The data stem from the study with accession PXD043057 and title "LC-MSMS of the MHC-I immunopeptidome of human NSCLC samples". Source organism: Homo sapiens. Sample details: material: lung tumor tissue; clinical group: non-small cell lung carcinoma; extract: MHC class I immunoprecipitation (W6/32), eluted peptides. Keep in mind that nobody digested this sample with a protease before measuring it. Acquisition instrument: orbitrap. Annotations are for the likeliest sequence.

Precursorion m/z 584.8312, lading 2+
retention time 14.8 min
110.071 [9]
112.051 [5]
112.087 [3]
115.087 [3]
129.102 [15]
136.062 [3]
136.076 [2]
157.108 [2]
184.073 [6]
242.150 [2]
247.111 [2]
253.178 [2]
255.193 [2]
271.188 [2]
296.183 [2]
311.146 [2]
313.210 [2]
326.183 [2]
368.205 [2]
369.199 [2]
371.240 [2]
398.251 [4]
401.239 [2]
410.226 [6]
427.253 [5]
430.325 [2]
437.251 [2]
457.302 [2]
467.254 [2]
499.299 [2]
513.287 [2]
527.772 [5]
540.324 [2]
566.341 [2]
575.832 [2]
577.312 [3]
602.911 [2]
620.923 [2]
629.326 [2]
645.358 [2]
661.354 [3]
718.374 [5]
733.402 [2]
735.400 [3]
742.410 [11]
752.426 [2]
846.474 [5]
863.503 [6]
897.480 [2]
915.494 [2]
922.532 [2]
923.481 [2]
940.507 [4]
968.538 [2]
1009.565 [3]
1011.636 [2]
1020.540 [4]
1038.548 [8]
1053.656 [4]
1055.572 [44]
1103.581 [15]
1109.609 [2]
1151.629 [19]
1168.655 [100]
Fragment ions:
y7: 645.358
y8 +P: 742.410
b2 +RR: 313.210
b3 +N: 427.253
b7: 735.400
b7²⁺: 368.205
b8 +K: 863.503
b2-NH3: 296.183
b3-NH3: 410.226
b6-NH3: 661.354
b7-NH3: 718.374
b8-NH3: 846.474
b9-NH3²⁺: 467.254
b10-NH3: 1020.540
parent-H2O²⁺: 575.832
parent: 1168.655
immonium R-NH3: 112.087
Suggested sequence: RRNPPGGKSSL - 99%
Mods: none | Theoretical neutral mass: 1167.6473 Da | Precursor mass error: +0.5 ppm | Cleavages seen: 5 of 10 | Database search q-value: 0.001 | Taxon: Homo sapiens | Precursor neutral mass: 1167.648 Da | Stretches of unproven order: P5-G7, S9-L11